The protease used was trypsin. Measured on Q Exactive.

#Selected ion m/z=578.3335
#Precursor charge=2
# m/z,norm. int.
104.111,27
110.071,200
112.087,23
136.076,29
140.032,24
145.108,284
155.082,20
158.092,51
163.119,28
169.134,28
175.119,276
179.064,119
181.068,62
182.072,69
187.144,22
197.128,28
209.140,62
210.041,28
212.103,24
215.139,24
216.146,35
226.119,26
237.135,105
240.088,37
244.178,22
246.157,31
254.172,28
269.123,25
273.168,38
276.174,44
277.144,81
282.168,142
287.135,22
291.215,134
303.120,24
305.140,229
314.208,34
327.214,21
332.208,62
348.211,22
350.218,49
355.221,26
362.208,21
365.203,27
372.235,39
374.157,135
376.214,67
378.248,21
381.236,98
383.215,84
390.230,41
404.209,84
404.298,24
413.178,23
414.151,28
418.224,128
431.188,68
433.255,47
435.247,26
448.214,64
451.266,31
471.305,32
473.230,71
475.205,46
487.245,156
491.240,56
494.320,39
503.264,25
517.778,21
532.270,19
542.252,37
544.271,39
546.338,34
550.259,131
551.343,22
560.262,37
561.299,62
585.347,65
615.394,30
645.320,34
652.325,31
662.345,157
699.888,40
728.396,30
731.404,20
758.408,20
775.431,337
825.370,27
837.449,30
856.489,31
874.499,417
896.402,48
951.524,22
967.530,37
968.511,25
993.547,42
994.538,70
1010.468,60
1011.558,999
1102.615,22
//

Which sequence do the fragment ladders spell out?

A neutral mass of 1154.652 Da follows from the precursor at m/z 578.3335 with charge 2+.

y ions, from the C-terminus, starting at water plus a proton (19.018):
y1 175.119: +156.101 = R
y? 448.214: +273.095 = a gap that fits C(+57.02) + L/I, or S + W (order open)
y? 561.299: +113.085 = L/I
y? 662.345: +101.046 = T
y? 775.431: +113.086 = L/I
y? 874.499: +99.068 = V
From the last y ion to the whole peptide (MH+): 281.16 = H with the terminal +144.10

Beginning at a proton (1.007), read the b ions from the N-terminus:
b1 282.168: +281.161 = H with the terminal +144.10
b2 381.236: +99.068 = V
b3 494.320: +113.084 = L/I

These steps get as far as [+144.1021]-HVLTL[gap 273.095]R, leaving the gaps open. Leu and Ile weigh the same, so both are written L.

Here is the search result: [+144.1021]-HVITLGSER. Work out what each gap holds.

273.095 = GSE (calculated 273.096)
The whole peptide comes to 1154.653 Da, against 1154.652 measured.

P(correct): 99%
Ion assignments: H immonium 110.071, R-NH3 immonium 112.087, cleaved tag 145.108, y1-NH3 158.092, y1 175.119, a1 254.172, b1 282.168, y2-NH3 287.135, int. VIT 314.208, b2 381.236, y4-NH3 431.188, y4 448.214, b3 494.320, y5-NH3 544.271, y5 561.299, y6-NH3 645.320, y6 662.345, y7-NH3 758.408, y7 775.431, y8-H2O 856.489, y8 874.499